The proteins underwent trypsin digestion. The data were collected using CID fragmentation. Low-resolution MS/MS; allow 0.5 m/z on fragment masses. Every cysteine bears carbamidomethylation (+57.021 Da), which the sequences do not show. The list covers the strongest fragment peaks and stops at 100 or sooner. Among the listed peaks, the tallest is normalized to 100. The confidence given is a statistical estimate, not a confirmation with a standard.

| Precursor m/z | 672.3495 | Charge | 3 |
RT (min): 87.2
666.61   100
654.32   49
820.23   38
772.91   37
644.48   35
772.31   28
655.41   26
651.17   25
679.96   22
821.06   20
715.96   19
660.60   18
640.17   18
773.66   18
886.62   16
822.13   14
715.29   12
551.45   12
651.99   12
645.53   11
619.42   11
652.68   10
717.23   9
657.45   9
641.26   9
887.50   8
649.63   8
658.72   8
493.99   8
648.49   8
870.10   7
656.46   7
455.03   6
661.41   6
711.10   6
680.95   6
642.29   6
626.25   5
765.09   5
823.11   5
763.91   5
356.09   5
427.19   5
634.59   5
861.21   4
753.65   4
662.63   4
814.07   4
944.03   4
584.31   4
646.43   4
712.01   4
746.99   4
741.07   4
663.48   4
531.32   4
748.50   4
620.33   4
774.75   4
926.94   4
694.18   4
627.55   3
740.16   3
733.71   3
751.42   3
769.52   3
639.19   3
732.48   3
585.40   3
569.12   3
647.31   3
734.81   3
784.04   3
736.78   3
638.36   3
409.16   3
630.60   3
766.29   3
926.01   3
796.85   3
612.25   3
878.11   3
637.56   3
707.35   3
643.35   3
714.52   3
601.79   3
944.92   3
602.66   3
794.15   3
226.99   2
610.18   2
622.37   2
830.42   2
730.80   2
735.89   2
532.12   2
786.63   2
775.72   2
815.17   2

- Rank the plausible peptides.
  1. QDEVNAAWDRLWSLALK: near certain

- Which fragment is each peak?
  y5 531.32
y6 +W 717.23
y7 +L 830.42
y8++ +R 493.99
y9++ +D 551.45
y10++ +W 644.48
y11++ +A 679.96
y12++ +A 715.29
y13++ +N 772.91
y15++ +EV 886.62
b6 657.45
b11++ 649.63
b6-NH3 640.17
prec-H2O+++ 666.61
b6-NH3 iso1 641.26

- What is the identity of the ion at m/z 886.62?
  mz=886.62; ion=y15++; description=the last 15 residues (EVNAAWDRLWSLALK), charge 2+

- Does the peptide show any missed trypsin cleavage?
  Missed after R10; count 1.

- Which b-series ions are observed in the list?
  b6 and b11.